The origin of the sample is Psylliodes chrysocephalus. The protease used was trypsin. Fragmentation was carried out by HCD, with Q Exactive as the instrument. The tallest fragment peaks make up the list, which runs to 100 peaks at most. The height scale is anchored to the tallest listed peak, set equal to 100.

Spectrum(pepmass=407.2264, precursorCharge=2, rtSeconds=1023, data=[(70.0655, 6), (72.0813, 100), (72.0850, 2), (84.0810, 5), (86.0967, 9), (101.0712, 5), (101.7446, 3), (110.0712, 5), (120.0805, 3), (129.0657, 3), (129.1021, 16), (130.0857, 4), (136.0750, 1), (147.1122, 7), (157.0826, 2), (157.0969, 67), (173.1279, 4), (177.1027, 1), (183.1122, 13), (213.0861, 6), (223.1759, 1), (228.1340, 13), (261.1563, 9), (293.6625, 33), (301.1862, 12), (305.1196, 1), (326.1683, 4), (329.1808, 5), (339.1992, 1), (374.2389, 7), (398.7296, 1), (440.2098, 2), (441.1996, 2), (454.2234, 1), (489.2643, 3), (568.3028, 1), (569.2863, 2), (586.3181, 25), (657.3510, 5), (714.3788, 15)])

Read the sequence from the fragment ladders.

With a charge of 2+, the precursor at m/z 407.2264 amounts to 812.438 Da as a neutral molecule.

y ladder (C-terminus first), start = water + proton (19.018):
y1 147.1122: +128.0944 = K
y2 261.1563: +114.0441 = N
y3 374.2389: +113.0826 = L/I
y4 489.2643: +115.0254 = D
y5 586.3181: +97.0538 = P
y6 657.3510: +71.0329 = A
y7 714.3788: +57.0278 = G
MH+ exceeds the last y ion by 99.07, corresponding to V

The b ions, taken from the N-terminus, build up from a proton (1.007):
b? 157.0969: +156.0896 = a gap (could be R, or G + V, in either order)
b? 228.1340: +71.0371 = A
b? 440.2098: +212.0758 = a gap (could be D + P, in either order)
The gap from the last b ion to the whole peptide (MH+, less water) is 355.23, which corresponds to a stretch of undetermined residues

The matched peptide reads VGAPDLNK and has a calculated mass of 812.439 Da. These steps cannot tell L from I.

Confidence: confident
Assigned peaks: 72.0813 is immonium V | 157.0969 is b2 | 293.6625 is y5 2+ | 586.3181 is y5 | 129.1021 is a2 | 714.3788 is y7 | 228.1340 is b3 | 261.1563 is y2 | 86.0967 is immonium L/I | 374.2389 is y3 | 147.1122 is y1 | 70.0655 is immonium P | 213.0861 is int PD | 329.1808 is y6 2+ | 657.3510 is y6 | 101.0712 is int GA-CO | 84.0810 is immonium K-NH3 | 130.0857 is y1-NH3 | 326.1683 is int PDL | 489.2643 is y4 | 129.0657 is int GA | 569.2863 is y5-NH3 | 440.2098 is b5 | 568.3028 is y5-H2O